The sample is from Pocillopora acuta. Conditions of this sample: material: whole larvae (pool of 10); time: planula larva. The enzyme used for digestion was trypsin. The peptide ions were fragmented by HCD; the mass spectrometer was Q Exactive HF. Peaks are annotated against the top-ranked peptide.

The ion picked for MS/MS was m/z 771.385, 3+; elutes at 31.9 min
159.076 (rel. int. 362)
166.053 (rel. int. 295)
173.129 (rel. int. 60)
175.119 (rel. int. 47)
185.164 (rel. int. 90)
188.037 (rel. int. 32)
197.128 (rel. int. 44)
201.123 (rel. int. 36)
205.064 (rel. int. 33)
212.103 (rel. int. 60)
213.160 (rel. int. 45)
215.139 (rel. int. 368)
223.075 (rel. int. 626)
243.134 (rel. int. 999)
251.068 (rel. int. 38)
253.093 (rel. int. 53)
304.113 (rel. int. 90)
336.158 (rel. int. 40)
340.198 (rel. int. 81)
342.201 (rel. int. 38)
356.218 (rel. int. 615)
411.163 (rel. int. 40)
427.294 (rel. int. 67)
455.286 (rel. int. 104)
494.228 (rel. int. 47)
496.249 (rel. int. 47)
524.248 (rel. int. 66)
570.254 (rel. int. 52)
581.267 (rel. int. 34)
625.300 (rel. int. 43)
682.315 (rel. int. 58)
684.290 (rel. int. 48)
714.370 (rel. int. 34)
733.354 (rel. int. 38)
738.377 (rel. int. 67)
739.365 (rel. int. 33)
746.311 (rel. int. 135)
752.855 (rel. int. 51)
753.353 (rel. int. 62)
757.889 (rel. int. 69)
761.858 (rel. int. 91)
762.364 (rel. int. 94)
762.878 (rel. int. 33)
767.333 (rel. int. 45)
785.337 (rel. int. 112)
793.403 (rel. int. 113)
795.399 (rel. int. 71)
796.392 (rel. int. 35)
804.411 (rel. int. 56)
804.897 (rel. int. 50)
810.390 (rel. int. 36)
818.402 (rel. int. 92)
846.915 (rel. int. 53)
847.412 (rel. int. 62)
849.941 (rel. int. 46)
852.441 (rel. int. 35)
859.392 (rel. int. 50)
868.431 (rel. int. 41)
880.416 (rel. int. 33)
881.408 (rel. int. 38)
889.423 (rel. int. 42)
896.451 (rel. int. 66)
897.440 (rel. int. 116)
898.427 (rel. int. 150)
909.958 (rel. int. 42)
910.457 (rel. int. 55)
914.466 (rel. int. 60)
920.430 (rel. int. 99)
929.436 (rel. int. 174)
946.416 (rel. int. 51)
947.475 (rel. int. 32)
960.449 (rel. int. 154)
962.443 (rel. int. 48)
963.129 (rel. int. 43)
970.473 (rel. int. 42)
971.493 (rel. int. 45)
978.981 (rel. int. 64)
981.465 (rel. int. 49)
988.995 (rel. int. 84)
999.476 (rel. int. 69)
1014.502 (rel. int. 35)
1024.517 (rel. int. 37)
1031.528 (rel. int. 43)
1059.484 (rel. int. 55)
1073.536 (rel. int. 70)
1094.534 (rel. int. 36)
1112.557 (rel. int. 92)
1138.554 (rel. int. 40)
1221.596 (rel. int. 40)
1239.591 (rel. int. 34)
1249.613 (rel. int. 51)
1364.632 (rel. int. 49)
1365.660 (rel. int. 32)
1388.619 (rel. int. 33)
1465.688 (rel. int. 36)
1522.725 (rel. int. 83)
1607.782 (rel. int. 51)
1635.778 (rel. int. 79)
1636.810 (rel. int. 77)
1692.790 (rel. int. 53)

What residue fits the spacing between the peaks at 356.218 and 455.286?
The gap comes to 99.068. The residue that fits is valine (V), residue mass 99.068.

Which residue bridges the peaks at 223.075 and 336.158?
gap=113.083; residue=leucine or isoleucine (L/I); residue mass=113.084

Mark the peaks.
y2-64 159.076
y1 166.053
internal IV-28 185.164
internal VP 197.128
y2-18 205.064
internal PN 212.103
internal IV 213.160
a2 215.139
y2 223.075
b2 243.134
internal HD 253.093
y3 336.158
internal PNK 340.198
internal EIV 342.201
b3 356.218
internal HDTG 411.163
a4 427.294
b4 455.286
y5 494.228
internal PNKDD 570.254
y7-64 682.315
internal PNKDDN 684.290
y7 746.311
y8-64 795.399
b15^2 852.441
y8 859.392
y9-64 896.451
y17-64^2 897.440
b16^2 909.958
b16^2+i 910.457
y17-18^2 920.430
y17^2 929.436
y9 960.449
y18-17^2 970.473
y18^2 978.981
b18^2 988.995
b9 1024.517
y10 1073.536
b10 1138.554
b11-18 1221.596

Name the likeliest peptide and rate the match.
  IEIVPNKDDNTLTIHDTGIGM[+15.9949] (prob. 99%)

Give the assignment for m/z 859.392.
m/z 859.392 is labelled y8, which refers to the last 8 residues (IHDTGIGM), charge 1+.

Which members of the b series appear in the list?
b2, b3, b4, b9, b10, b15, b16 and b18.

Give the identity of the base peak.
The signal at m/z 243.134 corresponds to b2, namely the first 2 residues (IE), charge 1+.

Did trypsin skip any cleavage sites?
The peptide has 1, after K7.